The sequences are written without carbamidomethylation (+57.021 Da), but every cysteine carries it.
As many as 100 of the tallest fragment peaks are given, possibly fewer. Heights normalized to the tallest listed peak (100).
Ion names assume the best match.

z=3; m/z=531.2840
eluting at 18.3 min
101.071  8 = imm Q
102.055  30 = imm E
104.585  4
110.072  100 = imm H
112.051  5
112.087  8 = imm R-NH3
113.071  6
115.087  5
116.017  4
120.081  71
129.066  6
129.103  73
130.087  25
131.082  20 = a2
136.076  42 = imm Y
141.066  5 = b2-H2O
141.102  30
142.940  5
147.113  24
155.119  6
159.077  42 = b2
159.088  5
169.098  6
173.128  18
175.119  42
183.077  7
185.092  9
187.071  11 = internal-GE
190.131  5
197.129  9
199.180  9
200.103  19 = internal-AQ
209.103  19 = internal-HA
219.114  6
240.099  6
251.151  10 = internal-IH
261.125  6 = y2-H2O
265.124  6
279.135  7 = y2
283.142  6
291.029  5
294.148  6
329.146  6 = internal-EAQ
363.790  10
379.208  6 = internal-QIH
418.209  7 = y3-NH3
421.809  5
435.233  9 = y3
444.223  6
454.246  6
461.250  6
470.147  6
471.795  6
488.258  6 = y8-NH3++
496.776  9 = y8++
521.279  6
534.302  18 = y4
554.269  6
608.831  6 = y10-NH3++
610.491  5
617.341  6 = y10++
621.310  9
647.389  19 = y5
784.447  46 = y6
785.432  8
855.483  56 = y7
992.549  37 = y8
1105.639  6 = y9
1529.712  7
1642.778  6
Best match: TGEAQIHAHLVRPY - 0.99
Elemental formula: C71H110N22O20
Precursor error: +2.2 ppm
Share of listed intensity explained: 53%
Protein: GDP-fucose protein O-fucosyltransferase 1 (POFUT1, Q9H488)
Location: 221-234
Taxon: Homo sapiens
Precursor neutral mass: 1590.830 Da

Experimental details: Organism of origin: Homo sapiens. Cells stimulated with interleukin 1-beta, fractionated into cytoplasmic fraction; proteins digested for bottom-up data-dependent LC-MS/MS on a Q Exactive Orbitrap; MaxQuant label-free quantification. Recorded for this sample: strain: HUVEC (primary human umbilical vein endothelial cells); material: endothelial cells; treatment: interleukin 1-beta; extract: cytoplasmic fraction; method: Q Exactive, data-dependent acquisition, label-free. Tandem mass spectra were obtained by HCD.